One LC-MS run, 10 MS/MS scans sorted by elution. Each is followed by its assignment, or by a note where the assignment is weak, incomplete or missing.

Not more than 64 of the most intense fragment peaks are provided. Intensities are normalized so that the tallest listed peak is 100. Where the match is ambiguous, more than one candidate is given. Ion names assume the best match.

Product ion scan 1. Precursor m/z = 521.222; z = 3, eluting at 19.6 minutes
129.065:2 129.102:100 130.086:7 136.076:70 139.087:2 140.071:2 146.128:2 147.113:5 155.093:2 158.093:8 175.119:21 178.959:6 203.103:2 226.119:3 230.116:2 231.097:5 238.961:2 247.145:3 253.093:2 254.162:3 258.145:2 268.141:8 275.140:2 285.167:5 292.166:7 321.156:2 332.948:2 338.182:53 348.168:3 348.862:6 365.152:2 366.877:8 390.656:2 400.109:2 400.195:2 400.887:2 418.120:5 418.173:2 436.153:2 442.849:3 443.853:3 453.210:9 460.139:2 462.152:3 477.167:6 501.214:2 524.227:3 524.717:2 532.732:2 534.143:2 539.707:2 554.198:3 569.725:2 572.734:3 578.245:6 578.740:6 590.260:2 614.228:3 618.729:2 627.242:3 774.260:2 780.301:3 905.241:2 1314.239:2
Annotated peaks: none
Plausible peptides: unidentified

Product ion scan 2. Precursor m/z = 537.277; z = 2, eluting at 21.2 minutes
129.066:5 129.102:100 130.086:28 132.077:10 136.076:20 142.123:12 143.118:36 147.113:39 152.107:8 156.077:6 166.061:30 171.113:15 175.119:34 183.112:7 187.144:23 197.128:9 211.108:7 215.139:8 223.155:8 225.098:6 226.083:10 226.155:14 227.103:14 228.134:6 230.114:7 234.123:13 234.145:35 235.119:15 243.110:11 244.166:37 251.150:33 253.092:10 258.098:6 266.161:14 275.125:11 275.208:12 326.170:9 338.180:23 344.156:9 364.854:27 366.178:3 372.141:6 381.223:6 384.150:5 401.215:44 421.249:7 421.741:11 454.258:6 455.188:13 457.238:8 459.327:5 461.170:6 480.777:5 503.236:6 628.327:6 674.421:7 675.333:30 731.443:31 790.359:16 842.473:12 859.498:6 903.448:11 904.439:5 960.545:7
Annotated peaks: a2 (143.118); b2 (171.113); y1 (175.119); y3 (401.215); y5 (675.333); y6 (790.359); y7 (903.448)
Plausible peptides:
1) AVIDHHPER, probability 70%
Probable second peptide in the scan: LTQGSQALKK, 2+, precursor 537.32. Ions: y1 (147.113); b2 (215.139); y2 (275.208); y4 (459.327); y6 (674.421); y7 (731.443); y8 (859.498); y9 (960.545)

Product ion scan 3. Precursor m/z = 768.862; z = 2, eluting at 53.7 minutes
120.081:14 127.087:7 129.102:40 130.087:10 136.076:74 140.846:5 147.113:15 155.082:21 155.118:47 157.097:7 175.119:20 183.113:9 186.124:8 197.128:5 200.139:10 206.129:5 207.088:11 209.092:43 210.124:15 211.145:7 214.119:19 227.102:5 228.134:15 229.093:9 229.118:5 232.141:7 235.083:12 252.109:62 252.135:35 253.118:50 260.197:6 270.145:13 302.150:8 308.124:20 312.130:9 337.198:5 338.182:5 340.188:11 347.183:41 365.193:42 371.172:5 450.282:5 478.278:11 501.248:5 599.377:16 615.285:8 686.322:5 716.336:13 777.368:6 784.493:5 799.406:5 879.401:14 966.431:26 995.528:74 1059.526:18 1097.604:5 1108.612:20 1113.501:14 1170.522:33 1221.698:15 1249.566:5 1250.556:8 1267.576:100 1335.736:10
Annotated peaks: none
Plausible peptides: no confident match

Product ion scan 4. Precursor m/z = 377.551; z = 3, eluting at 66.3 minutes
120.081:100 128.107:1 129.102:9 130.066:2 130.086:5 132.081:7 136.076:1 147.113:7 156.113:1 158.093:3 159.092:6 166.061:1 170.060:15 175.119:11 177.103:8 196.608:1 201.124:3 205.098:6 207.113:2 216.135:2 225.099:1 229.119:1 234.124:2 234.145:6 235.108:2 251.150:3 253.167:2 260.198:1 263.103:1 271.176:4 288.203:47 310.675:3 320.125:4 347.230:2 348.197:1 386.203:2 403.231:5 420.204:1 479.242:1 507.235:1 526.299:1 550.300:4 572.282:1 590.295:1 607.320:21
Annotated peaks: immonium F (120.081); y1-H2O (129.102); y1-NH3 (130.086); y1 (147.113); immonium W (159.092); internal LS (201.124); internal SF-CO (207.113); y2-H2O (216.135); internal HS (225.099); y2 (234.145); internal SF (235.108); internal LH (251.150); y3 (347.230)
Plausible peptides:
1) WLHSFLLSK, probability 55%

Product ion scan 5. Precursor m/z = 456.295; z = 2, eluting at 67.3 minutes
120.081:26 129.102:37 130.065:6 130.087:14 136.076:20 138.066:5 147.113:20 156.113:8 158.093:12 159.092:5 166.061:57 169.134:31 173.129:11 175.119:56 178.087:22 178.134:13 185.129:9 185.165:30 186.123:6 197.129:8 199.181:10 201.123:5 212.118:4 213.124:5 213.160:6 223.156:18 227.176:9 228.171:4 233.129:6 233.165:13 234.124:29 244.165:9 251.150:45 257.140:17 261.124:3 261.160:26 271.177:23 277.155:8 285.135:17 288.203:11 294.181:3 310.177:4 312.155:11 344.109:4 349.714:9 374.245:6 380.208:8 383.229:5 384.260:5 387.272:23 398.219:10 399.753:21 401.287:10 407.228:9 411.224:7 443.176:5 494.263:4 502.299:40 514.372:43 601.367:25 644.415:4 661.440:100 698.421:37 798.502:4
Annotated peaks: immonium F (120.081); y1-NH3 (158.093); y1 (175.119); a2 (223.156); b2 (251.150); y2-NH3 (271.177); y2 (288.203); internal FLI (374.245); b3-H2O (380.208); y3-NH3 (384.260); b3 (398.219); y6²⁺ (399.753); y3 (401.287); y4 (514.372); y5-NH3 (644.415); y5 (661.440); y6 (798.502)
Plausible peptides:
1) IHFLILR, probability 95%
PTMs: none
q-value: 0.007
Protein's organism: Treponema denticola

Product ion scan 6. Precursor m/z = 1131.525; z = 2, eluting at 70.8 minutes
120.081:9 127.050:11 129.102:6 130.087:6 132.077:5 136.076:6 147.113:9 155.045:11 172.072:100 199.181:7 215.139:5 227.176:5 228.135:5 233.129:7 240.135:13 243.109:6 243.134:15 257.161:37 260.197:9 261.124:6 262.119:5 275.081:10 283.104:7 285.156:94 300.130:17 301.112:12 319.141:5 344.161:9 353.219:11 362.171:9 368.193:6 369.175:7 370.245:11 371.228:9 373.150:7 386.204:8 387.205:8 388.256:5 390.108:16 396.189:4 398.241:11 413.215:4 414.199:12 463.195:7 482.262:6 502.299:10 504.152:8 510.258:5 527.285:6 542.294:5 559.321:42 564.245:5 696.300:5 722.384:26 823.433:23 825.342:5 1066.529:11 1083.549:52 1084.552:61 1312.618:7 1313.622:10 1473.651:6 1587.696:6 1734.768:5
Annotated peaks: none
Plausible peptides: no confident match
A peptide near this m/z would explain some peaks: GNIIEFNC[Carbamidomethyl]GGDPYTYGNQIK, 2+, precursor 1130.52. Ions: y1 (147.113); b2 (172.072); y2 (260.197); b3 (285.156); y3 (388.256); b4 (398.241); y4 (502.299); b5 (527.285); y5 (559.321); y6 (722.384); y7 (823.433); y9 (1083.549); y12 (1312.618)

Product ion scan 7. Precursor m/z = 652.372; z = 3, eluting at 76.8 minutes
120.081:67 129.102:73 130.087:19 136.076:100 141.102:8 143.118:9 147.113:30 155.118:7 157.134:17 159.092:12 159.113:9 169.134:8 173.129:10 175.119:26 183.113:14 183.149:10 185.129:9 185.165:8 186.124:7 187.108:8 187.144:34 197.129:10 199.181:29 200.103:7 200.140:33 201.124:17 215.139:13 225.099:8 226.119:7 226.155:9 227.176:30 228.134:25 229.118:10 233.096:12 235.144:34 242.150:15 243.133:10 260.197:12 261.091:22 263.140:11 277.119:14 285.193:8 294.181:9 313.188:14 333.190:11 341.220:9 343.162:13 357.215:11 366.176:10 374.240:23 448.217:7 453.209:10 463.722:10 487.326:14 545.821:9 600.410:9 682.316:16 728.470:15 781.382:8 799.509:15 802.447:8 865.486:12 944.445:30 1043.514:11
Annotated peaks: y1-H2O (129.102); y1-NH3 (130.087); immonium Y (136.076); y1 (147.113); internal AGA (200.103); a2 (235.144); internal IAG (242.150); y2 (260.197); b2 (263.140); internal IAGA (313.188); internal LIN (341.220); y3-NH3 (357.215); internal HLD (366.176); y3 (374.240); internal SHLD (453.209); b8-H2O²⁺ (463.722); y4 (487.326); y5 (600.410); y7 (728.470); y8 (799.509); b8 (944.445); b9 (1043.514)
Plausible peptides:
1) VYTQSHLDVIAGALINIK, probability 99%
PTMs: none
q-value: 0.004
Protein's organism: Treponema denticola

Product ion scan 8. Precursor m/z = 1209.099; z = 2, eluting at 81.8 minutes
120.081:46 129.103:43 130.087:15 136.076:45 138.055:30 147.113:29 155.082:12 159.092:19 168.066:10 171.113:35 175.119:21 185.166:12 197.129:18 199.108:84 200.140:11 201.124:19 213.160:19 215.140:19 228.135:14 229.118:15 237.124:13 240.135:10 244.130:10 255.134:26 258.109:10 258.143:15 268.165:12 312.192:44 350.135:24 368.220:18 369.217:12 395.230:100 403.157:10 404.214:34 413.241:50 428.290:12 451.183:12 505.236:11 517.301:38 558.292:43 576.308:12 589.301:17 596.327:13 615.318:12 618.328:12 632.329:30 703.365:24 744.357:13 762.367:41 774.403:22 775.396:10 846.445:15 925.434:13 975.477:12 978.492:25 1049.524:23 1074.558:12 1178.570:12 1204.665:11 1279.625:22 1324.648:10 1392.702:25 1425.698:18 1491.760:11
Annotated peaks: none
Plausible peptides: no peptide assigned

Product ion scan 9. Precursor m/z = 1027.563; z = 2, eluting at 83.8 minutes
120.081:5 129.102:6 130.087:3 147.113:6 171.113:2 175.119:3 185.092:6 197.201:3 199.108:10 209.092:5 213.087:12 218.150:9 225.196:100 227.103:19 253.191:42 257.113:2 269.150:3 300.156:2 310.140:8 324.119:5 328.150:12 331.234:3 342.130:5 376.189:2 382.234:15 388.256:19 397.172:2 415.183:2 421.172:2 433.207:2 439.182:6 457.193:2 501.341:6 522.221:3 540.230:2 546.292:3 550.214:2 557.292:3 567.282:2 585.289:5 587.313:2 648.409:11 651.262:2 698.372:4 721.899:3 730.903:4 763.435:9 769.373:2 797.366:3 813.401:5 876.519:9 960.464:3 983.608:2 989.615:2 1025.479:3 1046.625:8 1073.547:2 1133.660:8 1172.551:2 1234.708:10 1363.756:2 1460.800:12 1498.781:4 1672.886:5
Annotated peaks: none
Plausible peptides: no peptide assigned

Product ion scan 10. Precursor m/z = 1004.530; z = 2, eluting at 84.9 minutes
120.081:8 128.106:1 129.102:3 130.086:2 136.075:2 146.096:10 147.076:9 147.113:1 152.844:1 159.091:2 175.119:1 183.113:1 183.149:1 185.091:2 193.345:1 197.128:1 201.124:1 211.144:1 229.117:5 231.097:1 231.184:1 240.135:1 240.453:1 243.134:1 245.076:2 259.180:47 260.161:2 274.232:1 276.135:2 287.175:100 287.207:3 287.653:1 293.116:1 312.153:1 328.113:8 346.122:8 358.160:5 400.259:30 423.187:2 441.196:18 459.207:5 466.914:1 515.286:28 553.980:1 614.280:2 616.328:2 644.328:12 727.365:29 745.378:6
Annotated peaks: none
Plausible peptides: not identified

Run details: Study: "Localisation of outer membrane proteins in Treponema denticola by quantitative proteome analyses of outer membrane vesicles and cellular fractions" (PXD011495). Derived from Treponema denticola ATCC 35405. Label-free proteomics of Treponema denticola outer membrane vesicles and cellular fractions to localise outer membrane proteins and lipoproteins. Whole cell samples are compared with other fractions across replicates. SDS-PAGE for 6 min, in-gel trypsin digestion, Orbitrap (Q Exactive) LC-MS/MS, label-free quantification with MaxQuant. The sample: strain: ATCC 35405. Digested with trypsin. Fragmentation: HCD; instrument: Q Exactive.